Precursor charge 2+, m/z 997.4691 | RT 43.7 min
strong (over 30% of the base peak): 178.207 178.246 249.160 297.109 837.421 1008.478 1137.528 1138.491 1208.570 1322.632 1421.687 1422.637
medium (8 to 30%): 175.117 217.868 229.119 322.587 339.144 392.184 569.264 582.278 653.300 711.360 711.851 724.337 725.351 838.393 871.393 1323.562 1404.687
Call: GSHGLSGQIGNEANVYLDY
Confidence: high, 99%
Other contenders: none found
Mods: none | Mass error: +3.0 ppm | Backbone bonds with an ion: 9 of 18 | Neutral mass: 1992.924 Da | Cleavage: one end was not made by the enzyme | Order not fixed by the main ion series: G1-G4, L5-Q8, G10-N11, Y16-L17, D18-Y19
What each peak is: b9 = 837.421 | b14 = 1322.632 | b15 = 1421.687 | b13 = 1208.570 | y2 = 297.109 | b11 = 1008.478 | b12 = 1137.528 | b8 = 724.337 | b14-NH3 2+ = 653.300 | int(LD) = 229.119 | b4 = 339.144 | y3-H2O = 392.184 | b12 2+ = 569.264

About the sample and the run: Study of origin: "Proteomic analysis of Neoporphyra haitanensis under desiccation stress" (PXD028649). The sample under study is from Pyropia haitanensis. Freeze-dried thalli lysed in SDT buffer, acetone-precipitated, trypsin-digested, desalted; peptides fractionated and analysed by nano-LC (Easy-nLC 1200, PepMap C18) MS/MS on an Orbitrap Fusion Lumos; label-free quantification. Sample details: material: thalli; treatment: desiccation to 5% relative water content. The peptides result from digestion with trypsin. Which instrument and fragmentation? Orbitrap Fusion Lumos and HCD.